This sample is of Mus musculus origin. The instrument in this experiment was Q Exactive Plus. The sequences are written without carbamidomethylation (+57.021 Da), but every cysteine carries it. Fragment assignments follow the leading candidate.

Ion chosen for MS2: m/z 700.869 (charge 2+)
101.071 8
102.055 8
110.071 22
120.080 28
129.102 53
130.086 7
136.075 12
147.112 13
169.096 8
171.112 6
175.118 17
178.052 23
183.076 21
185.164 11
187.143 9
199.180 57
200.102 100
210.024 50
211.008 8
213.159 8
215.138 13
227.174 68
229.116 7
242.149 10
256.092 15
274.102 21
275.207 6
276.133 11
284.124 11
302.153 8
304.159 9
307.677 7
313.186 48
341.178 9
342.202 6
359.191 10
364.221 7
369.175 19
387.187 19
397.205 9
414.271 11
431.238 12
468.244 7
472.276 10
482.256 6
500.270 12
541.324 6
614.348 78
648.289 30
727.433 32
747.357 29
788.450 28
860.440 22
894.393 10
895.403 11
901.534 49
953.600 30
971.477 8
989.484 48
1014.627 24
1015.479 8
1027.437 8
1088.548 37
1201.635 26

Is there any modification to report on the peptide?
No modifications to list.

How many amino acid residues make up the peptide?
A total of 12 residues.

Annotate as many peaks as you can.
147.112 y1, 431.238 y3, 648.289 y5, 747.357 y6, 860.440 y7, 989.484 y8, 1088.548 y9, 1201.635 y10, 200.102 b2, 313.186 b3, 129.102 y1-H2O, 130.086 y1-NH3, 971.477 y8-H2O, 183.076 b2-NH3, 342.202 int. LVE, 101.071 Q immonium, 102.055 E immonium, 110.071 H immonium, 120.080 F immonium

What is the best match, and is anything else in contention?
AQLVEIVGCHFK, high, 99%

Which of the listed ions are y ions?
y1, y3, y5, y6, y7, y8, y9 and y10.

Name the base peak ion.
m/z 200.102, ion b2, the first 2 residues (AQ), charge 1+.

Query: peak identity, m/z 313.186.
The m/z 313.186 peak is b3, meaning the first 3 residues (AQL), charge 1+.